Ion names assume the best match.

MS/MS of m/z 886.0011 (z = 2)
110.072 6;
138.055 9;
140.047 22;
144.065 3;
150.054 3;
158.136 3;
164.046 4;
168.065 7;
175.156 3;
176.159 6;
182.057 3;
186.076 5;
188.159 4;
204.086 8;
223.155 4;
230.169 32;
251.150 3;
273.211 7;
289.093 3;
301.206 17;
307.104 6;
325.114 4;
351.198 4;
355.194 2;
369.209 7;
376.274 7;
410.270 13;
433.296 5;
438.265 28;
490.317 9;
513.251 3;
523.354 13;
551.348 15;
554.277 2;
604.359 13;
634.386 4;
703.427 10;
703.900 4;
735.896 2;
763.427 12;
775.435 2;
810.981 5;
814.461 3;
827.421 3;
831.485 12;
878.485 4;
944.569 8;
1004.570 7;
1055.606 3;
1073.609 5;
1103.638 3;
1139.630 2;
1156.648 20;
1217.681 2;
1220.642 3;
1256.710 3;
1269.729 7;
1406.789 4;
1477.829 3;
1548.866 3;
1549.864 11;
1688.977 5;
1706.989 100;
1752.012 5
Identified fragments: 230.169 (tag ion), 438.265 (b2), 1156.648 (y9-CH4SO), 301.206 (b1), 551.348 (b3), 604.359 (y4), 523.354 (a3), 410.270 (a2), 831.485 (y6), 763.427 (b5-CH4SO), 703.427 (y5), 490.317 (y3), 944.569 (y7), 376.274 (y1), 1269.729 (y10-CH4SO), 1004.570 (b7-CH4SO), 273.211 (a1), 110.072 (H immonium), 1073.609 (y8), 433.296 (y2), 634.386 (b4-CH4SO), 703.900 (y11-CH4SO++), 1406.789 (y11-CH4SO), 1103.638 (b8-CH4SO), 827.421 (b5), 814.461 (y6-NH3), 1220.642 (y9), 1055.606 (y8-H2O), 1217.681 (b9-CH4SO), 735.896 (y11++)
Proposed sequence: [TMT6plex]-AHIM[Oxidation]EIQVNGGK[TMT6plex]
Estimated probability: 99%
Alternatives: n/a
PTMs: a TMT 6/10/11-plex tag on the N-terminus, oxidation on M4 and a TMT 6/10/11-plex tag on K12 | Molecular formula: C71[13C]8H133N19[15N]2O22S | Monoisotopic mass: 1769.9864 Da | Mass error: +0.7 ppm | Share of listed intensity explained: 52% | Cleavages seen: 11 of 11 | Source protein: 60S ribosomal protein L3 (NEMVEDRAFT_v1g237519, A7SU78) | Species: Nematostella vectensis | Neutral mass: 1769.988 Da | Stretches of unproven order: none

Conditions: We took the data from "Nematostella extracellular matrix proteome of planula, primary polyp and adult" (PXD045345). Biological source: Nematostella vectensis. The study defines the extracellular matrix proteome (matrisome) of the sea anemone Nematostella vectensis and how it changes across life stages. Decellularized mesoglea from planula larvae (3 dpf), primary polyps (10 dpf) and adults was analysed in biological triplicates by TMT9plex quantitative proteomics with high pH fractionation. Recorded for this sample: material: decellularized mesoglea (extracellular matrix). Protease for the digest: trypsin. Mass spectrometer: Q Exactive.